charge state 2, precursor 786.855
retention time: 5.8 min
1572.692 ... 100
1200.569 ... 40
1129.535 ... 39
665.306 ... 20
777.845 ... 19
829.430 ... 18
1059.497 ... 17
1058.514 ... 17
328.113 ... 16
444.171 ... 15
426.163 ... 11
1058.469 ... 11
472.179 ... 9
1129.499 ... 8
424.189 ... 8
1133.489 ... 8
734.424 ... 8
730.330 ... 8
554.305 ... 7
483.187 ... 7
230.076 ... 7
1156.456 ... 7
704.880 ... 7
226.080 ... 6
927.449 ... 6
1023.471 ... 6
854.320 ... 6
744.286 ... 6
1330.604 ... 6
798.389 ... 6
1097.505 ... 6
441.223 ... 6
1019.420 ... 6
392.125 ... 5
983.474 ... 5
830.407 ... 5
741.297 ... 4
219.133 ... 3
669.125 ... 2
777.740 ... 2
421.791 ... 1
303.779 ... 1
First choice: (cam)-GEEAAGGDQFIHER
Confidence: 0.65
Other candidates: GE(cam)EAAGGDQFIHER, probability 0.05
Fragment assignments for the leading candidate: b2-H2O = 226.080 | internal GGD = 230.076 | y3-NH3 = 424.189 | b4-H2O = 426.163 | y3 = 441.223 | b4 = 444.171 | y4 = 554.305 | y12++ = 665.306 | b8 = 744.286 | precursor-H2O++ = 777.845 | y6 = 829.430 | b9-H2O = 854.320 | y7-NH3 = 927.449 | y8-H2O = 983.474 | b10 = 1019.420 | y9 = 1058.514 | y10 = 1129.535 | y11 = 1200.569

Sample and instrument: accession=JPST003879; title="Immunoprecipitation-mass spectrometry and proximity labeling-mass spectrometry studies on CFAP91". Species sampled: Mus musculus. Recorded for this sample: method: nanoLC-MS/MS, timsTOF Pro. Cleaved with trypsin.